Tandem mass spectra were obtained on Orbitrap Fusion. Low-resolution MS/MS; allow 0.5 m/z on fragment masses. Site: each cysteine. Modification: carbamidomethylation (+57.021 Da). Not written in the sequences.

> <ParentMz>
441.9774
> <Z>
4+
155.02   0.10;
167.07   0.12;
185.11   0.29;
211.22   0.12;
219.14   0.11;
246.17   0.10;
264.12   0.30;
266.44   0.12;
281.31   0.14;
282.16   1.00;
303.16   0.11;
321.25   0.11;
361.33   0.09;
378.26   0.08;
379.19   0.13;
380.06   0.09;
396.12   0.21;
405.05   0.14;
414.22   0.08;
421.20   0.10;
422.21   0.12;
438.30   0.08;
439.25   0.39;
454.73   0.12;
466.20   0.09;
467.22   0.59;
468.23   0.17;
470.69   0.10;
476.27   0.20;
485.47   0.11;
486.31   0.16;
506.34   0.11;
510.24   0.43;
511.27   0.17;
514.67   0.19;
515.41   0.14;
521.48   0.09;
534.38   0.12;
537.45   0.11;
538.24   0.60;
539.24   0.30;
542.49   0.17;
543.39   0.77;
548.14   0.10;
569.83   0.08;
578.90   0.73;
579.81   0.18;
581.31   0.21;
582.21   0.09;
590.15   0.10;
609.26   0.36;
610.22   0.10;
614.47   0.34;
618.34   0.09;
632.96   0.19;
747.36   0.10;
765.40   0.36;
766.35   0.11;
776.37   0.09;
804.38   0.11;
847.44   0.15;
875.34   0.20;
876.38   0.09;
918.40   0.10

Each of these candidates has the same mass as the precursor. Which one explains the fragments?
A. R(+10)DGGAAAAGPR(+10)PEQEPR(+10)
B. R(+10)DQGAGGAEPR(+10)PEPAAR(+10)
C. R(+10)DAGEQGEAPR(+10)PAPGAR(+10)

Choice A (R(+10)DGGAAAAGPR(+10)PEQEPR(+10)). A count of matched b and y ions gives 14 for A, 7 for B and 8 for C.

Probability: 99%
What each peak is:
- 167.07: y1-H2O
- 185.11: y1
- 264.12: y2-H2O or b2-H2O
- 282.16: y2 or b2
- 379.19: b4-NH3
- 396.12: b4
- 439.25: a5
- 466.20: y7 2+
- 467.22: b5
- 468.23: b5 iso1
- 510.24: a6
- 514.67: y8 2+
- 538.24: b6
- 539.24: y4
- 543.39: y9 2+
- 578.90: y10 2+
- 581.31: a7
- 609.26: b7
- 610.22: b7 iso1
- 614.47: y11 2+
- 747.36: y6-H2O
- 765.40: y6
- 766.35: y6 iso1